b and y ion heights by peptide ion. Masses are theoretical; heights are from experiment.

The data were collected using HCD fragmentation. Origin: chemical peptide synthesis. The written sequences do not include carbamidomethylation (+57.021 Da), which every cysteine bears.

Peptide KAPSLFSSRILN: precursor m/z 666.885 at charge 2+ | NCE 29
133.061 120 y1
200.139 220 b2
246.145 50 y2
487.775 20 b9 2+
497.308 40 b5
515.330 20 y4
544.317 40 b10 2+
567.319 999 y10 2+
600.859 140 b11 2+
602.362 50 y5
602.838 120 y11 2+
644.377 20 b6
689.394 190 y6
836.462 250 y7
949.547 100 y8
1036.579 130 y9
1133.631 380 y10
1204.668 90 y11

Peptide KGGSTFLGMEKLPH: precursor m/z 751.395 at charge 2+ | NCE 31
156.077 369 y1
253.130 999 y2
366.214 54 y3
431.225 11 b5
494.309 33 y4
578.293 43 b6
623.351 22 y5
625.334 76 b12 2+
658.837 11 y12 2+
673.860 87 b13 2+
687.348 43 y13 2+
691.377 98 b7
748.399 22 b8
754.392 11 y6
811.413 76 y7
879.439 43 b9
924.497 54 y8
1008.482 87 b10
1071.566 22 y9
1136.577 119 b11
1249.661 369 b12
1373.688 22 y13

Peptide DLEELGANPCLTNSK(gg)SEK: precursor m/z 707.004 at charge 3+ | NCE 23
147.113 20 y1
229.118 370 b2
358.161 220 b3
363.187 30 y3
454.228 20 y7 2+
487.203 310 b4
600.288 150 b5
605.325 10 y4
639.311 559 y10 2+
657.309 50 b6
692.357 40 y5
696.333 230 y11 2+
728.346 30 b7
731.851 120 y12 2+
760.362 999 y13 2+
806.400 60 y6
816.904 589 y14 2+
842.389 30 b8
881.425 380 y15 2+
907.448 130 y7
945.947 410 y16 2+
1020.532 40 y8
1180.563 10 y9
1277.615 170 y10
1391.658 10 y11